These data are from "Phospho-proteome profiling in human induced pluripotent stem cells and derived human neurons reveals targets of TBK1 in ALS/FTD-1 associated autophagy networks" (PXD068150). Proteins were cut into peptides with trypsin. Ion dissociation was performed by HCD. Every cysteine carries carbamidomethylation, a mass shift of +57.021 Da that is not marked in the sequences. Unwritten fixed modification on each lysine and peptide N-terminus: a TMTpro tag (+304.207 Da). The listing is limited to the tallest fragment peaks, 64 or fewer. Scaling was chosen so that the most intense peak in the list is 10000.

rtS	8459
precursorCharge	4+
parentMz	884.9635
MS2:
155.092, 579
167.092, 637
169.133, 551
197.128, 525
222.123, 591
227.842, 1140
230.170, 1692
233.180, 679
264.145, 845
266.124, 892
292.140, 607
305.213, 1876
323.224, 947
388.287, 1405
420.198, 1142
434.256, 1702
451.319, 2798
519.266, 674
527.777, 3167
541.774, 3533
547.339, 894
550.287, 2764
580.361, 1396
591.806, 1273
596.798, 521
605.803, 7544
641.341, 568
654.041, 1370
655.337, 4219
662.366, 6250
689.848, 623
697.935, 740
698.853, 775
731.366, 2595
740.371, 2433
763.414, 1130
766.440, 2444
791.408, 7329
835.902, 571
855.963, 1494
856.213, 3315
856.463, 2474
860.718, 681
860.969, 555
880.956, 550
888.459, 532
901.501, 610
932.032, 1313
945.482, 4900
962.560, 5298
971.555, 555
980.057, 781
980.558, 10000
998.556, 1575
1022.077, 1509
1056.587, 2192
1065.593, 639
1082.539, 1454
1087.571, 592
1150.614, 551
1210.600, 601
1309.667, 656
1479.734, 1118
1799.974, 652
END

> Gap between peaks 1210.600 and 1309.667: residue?
The gap equals 99.067 and corresponds to valine (V), which has a residue mass of 99.068.

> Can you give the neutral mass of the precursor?
Multiplying (m/z − 1.00728) by 4 gives a neutral mass of 3535.825 Da.

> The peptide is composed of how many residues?
22 amino acid residues.

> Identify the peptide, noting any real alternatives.
1) ELDEPGHQVST[Phospho]PPNEQKPVWEK: 0.95

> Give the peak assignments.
{"451.319": "y1", "580.361": "y2", "766.440": "y3", "962.560": "y5", "697.935": "y6 2+", "932.032": "y10 2+", "980.558": "y11 2+", "654.041": "y11 3+", "434.256": "b1", "547.339": "b2", "662.366": "b3", "791.408": "b4", "888.459": "b5", "945.482": "b6", "1082.539": "b7", "541.774": "b7 2+", "1210.600": "b8", "605.803": "b8 2+", "1309.667": "b9", "655.337": "b9 2+", "698.853": "b10 2+", "971.555": "y11-H2O 2+", "1022.077": "y12-H3PO4 2+", "1065.593": "y13-H3PO4 2+", "596.798": "b8-H2O 2+", "689.848": "b10-H2O 2+", "1479.734": "b11-H3PO4", "740.371": "b11-H3PO4 2+", "763.414": "a4", "169.133": "int(PV-CO)", "197.128": "int(PV)", "266.124": "int(HQ)", "292.140": "int(PGH)", "420.198": "int(PGHQ)", "519.266": "int(PGHQV)", "901.501": "int(PNEQK)", "998.556": "int(PPNEQK)", "305.213": "tag ion"}

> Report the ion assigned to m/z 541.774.
What appears at m/z 541.774 is b7 2+, namely the first 7 residues (ELDEPGH), charge 2+.

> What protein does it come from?
Zinc finger and SCAN domain-containing protein 21 (ZSCAN21, Q9Y5A6), residues 126 to 147.

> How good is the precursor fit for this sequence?
Theoretical m/z 884.9615; mass error +2.2 ppm.